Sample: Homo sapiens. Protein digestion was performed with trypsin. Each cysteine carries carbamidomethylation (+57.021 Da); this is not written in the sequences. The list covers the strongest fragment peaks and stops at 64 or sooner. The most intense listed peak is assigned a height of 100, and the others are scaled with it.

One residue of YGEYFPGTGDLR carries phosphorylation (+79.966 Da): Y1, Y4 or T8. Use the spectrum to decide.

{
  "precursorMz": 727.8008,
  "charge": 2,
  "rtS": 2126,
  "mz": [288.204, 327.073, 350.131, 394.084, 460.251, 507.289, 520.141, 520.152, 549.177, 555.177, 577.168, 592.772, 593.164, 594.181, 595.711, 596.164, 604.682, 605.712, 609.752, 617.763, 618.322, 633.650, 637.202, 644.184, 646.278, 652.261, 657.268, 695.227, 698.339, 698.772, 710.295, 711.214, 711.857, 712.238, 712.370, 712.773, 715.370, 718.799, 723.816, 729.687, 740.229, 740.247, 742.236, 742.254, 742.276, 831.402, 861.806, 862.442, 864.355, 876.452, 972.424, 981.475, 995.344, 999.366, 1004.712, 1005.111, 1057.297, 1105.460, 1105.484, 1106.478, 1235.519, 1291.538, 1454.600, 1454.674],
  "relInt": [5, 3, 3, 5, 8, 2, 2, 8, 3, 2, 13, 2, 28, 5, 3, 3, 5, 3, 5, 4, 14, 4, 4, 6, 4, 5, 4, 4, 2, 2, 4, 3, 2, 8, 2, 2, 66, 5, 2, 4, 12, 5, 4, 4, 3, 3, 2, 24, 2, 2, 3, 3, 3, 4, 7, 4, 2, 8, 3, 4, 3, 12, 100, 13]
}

The fragment evidence, y10++ at 617.763, y9 at 1105.460 and y11 at 1291.538, agrees with Y4 but not with Y1. It is Y4, and not T8, that fits b4 at 593.164, y7 at 715.370 and y8 at 862.442. Site: Y4. Peptide: YGEY[Phospho]FPGTGDLR.

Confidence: almost certain
Peak assignments: 1454.600 [prec]; 715.370 [y7]; 593.164 [b4]; 862.442 [y8]; 618.322 [y6]; 577.168 [GEY[Phospho]F internal]; 740.229 [b5]; 1291.538 [y11]; 460.251 [y4]; 1105.460 [y9]; 712.238 [a5]; 520.152 [EY[Phospho]F internal]; 288.204 [y2]; 718.799 [prec-H2O++]; 617.763 [y10++]; 646.278 [y11++]; 350.131 [b3]; 995.344 [b8]; 698.339 [y7-NH3]